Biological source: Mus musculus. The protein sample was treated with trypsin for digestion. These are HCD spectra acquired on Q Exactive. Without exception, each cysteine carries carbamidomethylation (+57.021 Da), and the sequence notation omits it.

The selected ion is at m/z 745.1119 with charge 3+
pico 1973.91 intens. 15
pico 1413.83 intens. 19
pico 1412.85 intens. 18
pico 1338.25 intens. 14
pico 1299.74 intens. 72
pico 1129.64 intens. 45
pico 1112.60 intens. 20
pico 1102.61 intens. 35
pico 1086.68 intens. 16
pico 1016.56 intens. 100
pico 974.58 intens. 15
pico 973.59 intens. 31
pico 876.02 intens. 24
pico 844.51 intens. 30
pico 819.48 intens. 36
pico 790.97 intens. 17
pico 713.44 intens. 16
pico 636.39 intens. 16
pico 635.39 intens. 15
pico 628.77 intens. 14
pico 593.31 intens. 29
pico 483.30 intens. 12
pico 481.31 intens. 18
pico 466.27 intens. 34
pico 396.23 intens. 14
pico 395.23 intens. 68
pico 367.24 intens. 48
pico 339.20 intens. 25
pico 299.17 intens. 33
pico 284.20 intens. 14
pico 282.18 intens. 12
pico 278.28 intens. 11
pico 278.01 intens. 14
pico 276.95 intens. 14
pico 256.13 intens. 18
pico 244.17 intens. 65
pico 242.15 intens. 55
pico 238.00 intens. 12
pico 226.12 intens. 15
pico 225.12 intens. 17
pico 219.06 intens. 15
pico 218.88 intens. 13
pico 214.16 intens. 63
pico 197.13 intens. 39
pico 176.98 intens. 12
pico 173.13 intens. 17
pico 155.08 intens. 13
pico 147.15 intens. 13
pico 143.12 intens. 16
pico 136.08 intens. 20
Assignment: QLGLALGPALGLLGDSFRPLPK
Certainty: 99%
Modifications: none
Error: +6.5 ppm
Explained intensity: 66%
Bond coverage: 11 of 21
Source protein: Collagen type V alpha 3 chain (Col5a3, Q9JLI2)
Location: 118-139
Observed mass: 2232.314 Da
Stretches of unproven order: Q1-L2, L4-A5, P8-A9, G11-L12, G14-D15, S16-L20, P21-K22
Annotation: y9 1016.56 | y12 1299.74 | b4-NH3 395.23 | y2 244.17 | a2 214.16 | b2 242.15 | y10 1129.64 | y16²⁺ 819.48 | b5-NH3 466.27 | b3 299.17 | b11-H2O 973.59 | y7 844.51 | int. ALGP 339.20 | y17²⁺ 876.02 | y10-NH3 1112.60 | y13 1412.85 | y15²⁺ 790.97 | b2-NH3 225.12 | b12-H2O 1086.68 | b11-NH3 974.58 | int. GPA 226.12 | b7-H2O 635.39 | int. LGL 284.20 | int. GP 155.08 | int. PAL 282.18 | b5 483.30